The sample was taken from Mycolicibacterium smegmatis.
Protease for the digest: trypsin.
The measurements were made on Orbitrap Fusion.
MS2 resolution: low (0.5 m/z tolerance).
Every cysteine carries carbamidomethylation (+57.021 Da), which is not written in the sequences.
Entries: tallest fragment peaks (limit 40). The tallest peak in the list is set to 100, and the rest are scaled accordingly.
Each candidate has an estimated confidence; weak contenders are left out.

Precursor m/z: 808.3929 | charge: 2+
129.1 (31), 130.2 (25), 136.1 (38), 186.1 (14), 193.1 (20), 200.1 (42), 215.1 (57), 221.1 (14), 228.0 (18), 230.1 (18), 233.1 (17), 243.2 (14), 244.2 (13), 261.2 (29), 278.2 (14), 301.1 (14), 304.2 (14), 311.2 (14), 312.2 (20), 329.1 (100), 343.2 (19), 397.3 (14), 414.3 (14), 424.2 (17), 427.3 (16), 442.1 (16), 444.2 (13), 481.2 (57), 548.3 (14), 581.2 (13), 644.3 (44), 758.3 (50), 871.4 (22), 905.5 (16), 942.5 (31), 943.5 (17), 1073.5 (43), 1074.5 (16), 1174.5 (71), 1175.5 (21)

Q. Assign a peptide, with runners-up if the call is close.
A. VDNITMAINYGYNK
Reliability: high

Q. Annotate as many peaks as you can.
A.
261.2 y_2
481.2 y_4
644.3 y_5
758.3 y_6
871.4 y_7
942.5 y_8
1073.5 y_9
1174.5 y_10
215.1 b_2
329.1 b_3
442.1 b_4
129.1 y_1-H2O
311.2 b_3-H2O
312.2 b_3-NH3
301.1 a_3
414.3 a_4
424.2 y_3 or b_4-H2O
136.1 Imm-Y
943.5 y_8 M+1
1074.5 y_9 M+1